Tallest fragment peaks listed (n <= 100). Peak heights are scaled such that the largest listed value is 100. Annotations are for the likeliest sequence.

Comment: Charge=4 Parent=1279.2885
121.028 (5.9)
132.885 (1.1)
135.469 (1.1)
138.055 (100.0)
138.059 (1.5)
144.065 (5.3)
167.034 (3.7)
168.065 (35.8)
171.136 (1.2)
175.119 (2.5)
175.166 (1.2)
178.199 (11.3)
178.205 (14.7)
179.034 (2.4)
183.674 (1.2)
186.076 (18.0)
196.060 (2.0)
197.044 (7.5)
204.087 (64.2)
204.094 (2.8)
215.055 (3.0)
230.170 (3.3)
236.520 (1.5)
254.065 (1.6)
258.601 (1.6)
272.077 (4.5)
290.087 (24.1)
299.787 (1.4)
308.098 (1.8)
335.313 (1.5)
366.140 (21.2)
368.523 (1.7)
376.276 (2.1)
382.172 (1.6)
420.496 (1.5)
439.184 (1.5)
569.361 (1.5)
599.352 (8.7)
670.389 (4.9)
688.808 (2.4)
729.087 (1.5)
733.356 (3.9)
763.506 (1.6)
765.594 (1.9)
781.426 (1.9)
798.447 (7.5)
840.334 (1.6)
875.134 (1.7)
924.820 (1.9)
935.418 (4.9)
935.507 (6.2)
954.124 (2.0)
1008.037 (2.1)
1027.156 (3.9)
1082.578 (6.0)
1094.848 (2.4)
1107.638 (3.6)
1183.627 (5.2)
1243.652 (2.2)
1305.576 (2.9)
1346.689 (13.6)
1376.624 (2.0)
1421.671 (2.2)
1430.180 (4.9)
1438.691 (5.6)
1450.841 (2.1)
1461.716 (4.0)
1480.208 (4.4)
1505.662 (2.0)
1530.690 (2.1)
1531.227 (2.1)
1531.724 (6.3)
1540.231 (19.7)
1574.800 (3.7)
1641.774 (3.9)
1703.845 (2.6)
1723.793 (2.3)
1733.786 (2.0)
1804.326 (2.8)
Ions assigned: 175.119 y1, 599.352 y5, 670.389 y6, 798.447 y7, 935.507 y8, 1082.578 y9, 1183.627 y10, 1346.689 y11, 1461.716 y12, 1574.800 y13, 1703.845 y14, 1530.690 b13, 781.426 y7-NH3, 138.055 HexNAc fragment oxonium, 144.065 HexNAc fragment oxonium, 168.065 HexNAc-2H2O oxonium, 186.076 HexNAc-H2O oxonium, 204.087 HexNAc oxonium, 290.087 NeuGc-H2O oxonium, 308.098 NeuGc oxonium, 366.140 HexHexNAc oxonium, 1027.156 Y1³⁺, 1094.848 Y2³⁺, 1438.691 Y0²⁺, 1540.231 Y1²⁺, 1641.774 Y2²⁺, 230.170 tag ion
Candidate peptides:
1) [TMT6plex]-AN[Glycan:HexNAc4Hex5NeuGc2]DSDQGANAEIDYTFHQAPEVVR with an M+1 precursor (prob. 0.90)
Modifications: a TMT 6/10/11-plex tag on the N-terminus and an N-glycan of composition HexNAc4Hex5NeuGc2 on N2
Elemental formula: C204[13C]4H323N40[15N]O107
Calculated monoisotopic mass: 5112.1198 Da
Matched intensity: 72%
Source protein: Protocadherin 1 (Pcdh1, F7BJK1)
Organism: Mus musculus
Precursor neutral mass: 5113.125 Da (M+1 peak)
Residues the ladder does not order: A1-A10, P20-V23

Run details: Source organism: Mus musculus. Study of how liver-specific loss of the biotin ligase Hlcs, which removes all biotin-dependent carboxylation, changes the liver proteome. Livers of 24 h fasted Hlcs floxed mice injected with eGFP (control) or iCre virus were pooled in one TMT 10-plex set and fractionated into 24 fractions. Sample details: run type: fraction series; material: liver; genotype: Hlcs floxed; time: 24 h fasted; tmt mix: eGFP-injected control and iCre-injected Hlcs liver knockout; fraction: 4. Digestion of the proteins employed trypsin. Fragment spectra were generated by HCD and measured on Orbitrap Fusion Lumos.